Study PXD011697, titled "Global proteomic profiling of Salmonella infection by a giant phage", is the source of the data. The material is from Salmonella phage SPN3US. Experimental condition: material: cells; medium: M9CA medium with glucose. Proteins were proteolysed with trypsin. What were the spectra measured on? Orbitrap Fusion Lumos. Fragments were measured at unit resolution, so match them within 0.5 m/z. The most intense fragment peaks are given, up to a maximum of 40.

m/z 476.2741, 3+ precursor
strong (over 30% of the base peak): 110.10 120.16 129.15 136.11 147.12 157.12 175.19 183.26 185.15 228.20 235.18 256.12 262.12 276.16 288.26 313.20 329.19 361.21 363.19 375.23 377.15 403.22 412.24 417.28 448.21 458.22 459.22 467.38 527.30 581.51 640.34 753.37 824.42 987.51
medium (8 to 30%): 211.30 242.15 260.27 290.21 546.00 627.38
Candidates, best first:
  LAGVVYALLGHGEK | near certain
Modified residues: none; Elemental formula: C66H107N17O18; Calculated mass: 1425.7980 Da; Error: +1.7 ppm; Share of listed intensity explained: 45%; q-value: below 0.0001; Order not shown by the fragments: L1-A2, G10-G12
Assigned peaks: imm H = 110.10; y1-18 = 129.15; imm Y = 136.11; y1 = 147.12; a2 = 157.12; b2 = 185.15; b3 = 242.15; y2 = 276.16; y10^3 = 363.19; y7^2 = 377.15; y5 = 527.30; y6 = 640.34; y7 = 753.37; y8 = 824.42; y9 = 987.51